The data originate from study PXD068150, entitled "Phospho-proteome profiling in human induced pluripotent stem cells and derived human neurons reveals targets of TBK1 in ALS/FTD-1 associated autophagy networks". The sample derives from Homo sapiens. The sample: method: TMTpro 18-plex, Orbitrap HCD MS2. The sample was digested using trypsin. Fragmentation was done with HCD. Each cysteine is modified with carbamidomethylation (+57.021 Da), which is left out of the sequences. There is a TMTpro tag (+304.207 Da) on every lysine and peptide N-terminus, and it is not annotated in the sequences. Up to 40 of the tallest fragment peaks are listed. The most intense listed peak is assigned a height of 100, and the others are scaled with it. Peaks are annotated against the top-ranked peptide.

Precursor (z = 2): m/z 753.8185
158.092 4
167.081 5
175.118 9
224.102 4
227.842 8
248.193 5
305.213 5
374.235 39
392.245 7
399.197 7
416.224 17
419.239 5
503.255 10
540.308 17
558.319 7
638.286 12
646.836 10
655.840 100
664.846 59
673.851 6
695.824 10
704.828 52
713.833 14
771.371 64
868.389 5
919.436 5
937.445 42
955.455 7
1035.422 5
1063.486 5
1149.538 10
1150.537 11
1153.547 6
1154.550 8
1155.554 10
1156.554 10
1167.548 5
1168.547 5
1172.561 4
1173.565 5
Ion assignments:
175.12,y1
416.22,y4
503.26,y5
771.37,y8
1035.42,y10
158.09,y1-NH3
399.20,y4-NH3
937.45,y10-H3PO4
638.29,b3-H3PO4
704.83,parent-H3PO4^2
305.21,whole tag
Peptide call: S[+79.9663]PS[+79.9663]PGNSPSGR
Chance of being right: 99%
Chemical formula: C49[13C]7H94N16[15N]2O26P2
Calculated monoisotopic mass: 1505.6237 Da
Mass error: -0.9 ppm
Share of listed intensity explained: 37%
Cleavages seen: 5 of 10
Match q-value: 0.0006
Neutral mass: 1505.622 Da